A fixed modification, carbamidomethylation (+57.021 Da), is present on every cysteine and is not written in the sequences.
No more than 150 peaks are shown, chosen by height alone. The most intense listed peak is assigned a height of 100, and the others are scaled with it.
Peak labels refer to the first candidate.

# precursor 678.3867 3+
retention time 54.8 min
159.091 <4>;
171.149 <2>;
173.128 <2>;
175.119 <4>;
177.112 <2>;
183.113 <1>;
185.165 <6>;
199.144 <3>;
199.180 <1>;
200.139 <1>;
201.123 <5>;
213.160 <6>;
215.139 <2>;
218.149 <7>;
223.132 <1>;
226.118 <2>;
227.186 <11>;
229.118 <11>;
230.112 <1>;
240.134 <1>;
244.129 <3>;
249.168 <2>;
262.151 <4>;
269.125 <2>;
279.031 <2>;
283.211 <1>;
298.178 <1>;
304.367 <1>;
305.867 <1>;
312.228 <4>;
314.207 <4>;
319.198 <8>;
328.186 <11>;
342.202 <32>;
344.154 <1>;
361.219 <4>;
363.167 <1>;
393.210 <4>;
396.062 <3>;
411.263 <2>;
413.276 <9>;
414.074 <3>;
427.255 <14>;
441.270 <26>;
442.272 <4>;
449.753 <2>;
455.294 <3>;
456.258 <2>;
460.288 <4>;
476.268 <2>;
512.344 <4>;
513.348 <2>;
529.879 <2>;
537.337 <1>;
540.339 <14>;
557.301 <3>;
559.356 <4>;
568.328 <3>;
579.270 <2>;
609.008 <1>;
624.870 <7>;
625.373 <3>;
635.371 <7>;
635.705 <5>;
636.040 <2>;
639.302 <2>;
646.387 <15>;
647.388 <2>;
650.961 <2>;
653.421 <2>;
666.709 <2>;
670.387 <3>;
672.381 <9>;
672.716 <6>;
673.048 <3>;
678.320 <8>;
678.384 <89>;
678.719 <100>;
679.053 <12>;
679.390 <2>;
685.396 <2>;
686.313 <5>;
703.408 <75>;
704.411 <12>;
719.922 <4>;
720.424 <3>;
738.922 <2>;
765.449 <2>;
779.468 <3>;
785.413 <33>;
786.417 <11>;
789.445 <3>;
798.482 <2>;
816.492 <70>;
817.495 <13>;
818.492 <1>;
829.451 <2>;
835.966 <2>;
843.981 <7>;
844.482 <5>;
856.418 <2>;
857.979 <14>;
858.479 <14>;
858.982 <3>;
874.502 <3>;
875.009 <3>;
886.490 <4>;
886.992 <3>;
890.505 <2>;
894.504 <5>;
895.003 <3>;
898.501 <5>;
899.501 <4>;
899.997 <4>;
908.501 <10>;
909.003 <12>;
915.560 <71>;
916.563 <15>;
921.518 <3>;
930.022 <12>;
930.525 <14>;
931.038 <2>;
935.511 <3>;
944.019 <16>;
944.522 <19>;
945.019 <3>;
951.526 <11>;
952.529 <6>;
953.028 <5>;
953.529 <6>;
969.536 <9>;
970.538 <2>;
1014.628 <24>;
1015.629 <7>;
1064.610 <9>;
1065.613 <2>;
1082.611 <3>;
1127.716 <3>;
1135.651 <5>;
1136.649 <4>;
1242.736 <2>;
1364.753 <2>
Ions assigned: y2 +AK (218.149) | y3 +T (319.198) | y6 +K[+42.0470]FE (765.449) | y7 +W (951.526) | y7^2 (476.268) | y8 +L (1064.610) | y9 +A (1135.651) | y9^2 (568.328) | y10^2 +I (624.870) | y12^2 +ID (738.922) | y13^2 +T (789.445) | y15^2 +GI (874.502) | y16^3 +R (635.371) | b4 (456.258) | b5 +T (557.301) | b6 +I (670.387) | b7 +D (785.413) | b7^2 (393.210) | b8 +I (898.501) | b8^2 (449.753) | b9 +A (969.536) | b10 +L (1082.611) | b12^2 +WK[+42.0470] (719.922) | b14^2 +FE (857.979) | b15^2 +T (908.501) | b16^2 +A (944.019) | y2-H2O (200.139) | y2-NH3 (201.123) | b2-NH3 (269.125) | b16-NH3^2 (935.511) | prec-H2O^3 (672.381) | prec^3 (678.384) | int. IDI (342.202) | immonium W (159.091) | y10^2 iso1 (625.373) | y16^3 iso1 (635.705) | y16^3 iso2 (636.040) | prec-H2O^3 iso1 (672.716) | prec-H2O^3 iso2 (673.048) | prec^3 iso1 (678.719) | prec^3 iso2 (679.053) | prec^3 iso3 (679.390) | b12^2 iso1 (720.424) | b7 iso1 (786.417) | b14^2 iso1 (858.479) | b14^2 iso2 (858.982) | y15^2 iso1 (875.009) | b8 iso1 (899.501) | b15^2 iso1 (909.003) | b16^2 iso1 (944.522) | b16^2 iso2 (945.019) | y7 iso1 (952.529) | y7 iso2 (953.529) | b9 iso1 (970.538) | y8 iso1 (1065.613) | y9 iso1 (1136.649)
Potential peptides:
#1 ERGITIDIALWK[+42.0470]FETAK (good)
Modified residues: trimethylation on K12 | Theoretical neutral mass: 2032.1357 Da | Bond coverage: 14 of 16 | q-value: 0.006 | Observed mass: 2032.138 Da | Residues whose order the peaks leave open: G3-I4, F13-E14

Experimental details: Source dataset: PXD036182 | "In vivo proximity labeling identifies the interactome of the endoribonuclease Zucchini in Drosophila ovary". Material from Drosophila melanogaster was analysed. Sample details: material: ovary; extract: streptavidin-enriched biotinylated peptides. Digested with trypsin. Tandem mass spectra were obtained on Orbitrap Eclipse by means of HCD fragmentation.